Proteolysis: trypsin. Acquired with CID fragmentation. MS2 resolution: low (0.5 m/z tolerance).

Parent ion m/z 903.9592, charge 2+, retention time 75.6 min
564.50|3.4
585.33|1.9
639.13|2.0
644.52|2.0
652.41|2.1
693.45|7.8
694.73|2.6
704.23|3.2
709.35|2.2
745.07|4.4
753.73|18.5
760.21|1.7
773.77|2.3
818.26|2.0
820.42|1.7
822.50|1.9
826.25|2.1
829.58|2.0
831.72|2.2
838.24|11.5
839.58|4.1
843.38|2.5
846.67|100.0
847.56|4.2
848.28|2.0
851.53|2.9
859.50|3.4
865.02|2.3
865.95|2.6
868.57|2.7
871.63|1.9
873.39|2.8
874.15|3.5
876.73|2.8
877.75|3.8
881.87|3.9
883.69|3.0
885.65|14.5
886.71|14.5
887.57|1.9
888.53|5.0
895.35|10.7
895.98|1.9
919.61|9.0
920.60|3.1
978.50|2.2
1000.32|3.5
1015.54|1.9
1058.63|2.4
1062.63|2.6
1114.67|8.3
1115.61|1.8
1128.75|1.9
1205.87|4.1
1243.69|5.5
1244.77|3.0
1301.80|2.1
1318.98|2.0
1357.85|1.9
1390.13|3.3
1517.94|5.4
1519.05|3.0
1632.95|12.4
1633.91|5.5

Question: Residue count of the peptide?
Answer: Its length is 15 residues.

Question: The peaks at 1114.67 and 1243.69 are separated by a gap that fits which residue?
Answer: Difference 129.02, in line with glutamate (E) (residue mass 129.04).

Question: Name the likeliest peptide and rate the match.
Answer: {"DGEVALFRPEENFKR": "confident, 99%"}

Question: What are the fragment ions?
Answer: 564.50 [y(4)] | 693.45 [y(5)] | 822.50 [y(6)] | 919.61 [y(7)] | 753.73 [y(12)++] | 846.67 [y(14)++] | 888.53 [b(8)] | 1114.67 [b(10)] | 1243.69 [b(11)] | 1632.95 [b(14)] | 1058.63 [y(8)-NH3] | 895.35 [precursor-H2O++] | 920.60 [y(7) M+1] | 1115.61 [b(10) M+1] | 1244.77 [b(11) M+1] | 1633.91 [b(14) M+1]

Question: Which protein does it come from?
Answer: Probable branched-chain-amino-acid aminotransferase (ilvE, P63512), residues 79 to 93.

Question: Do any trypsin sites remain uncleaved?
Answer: Missed after K14; count 1.

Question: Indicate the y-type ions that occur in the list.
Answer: y4, y5, y6, y7, y12 and y14.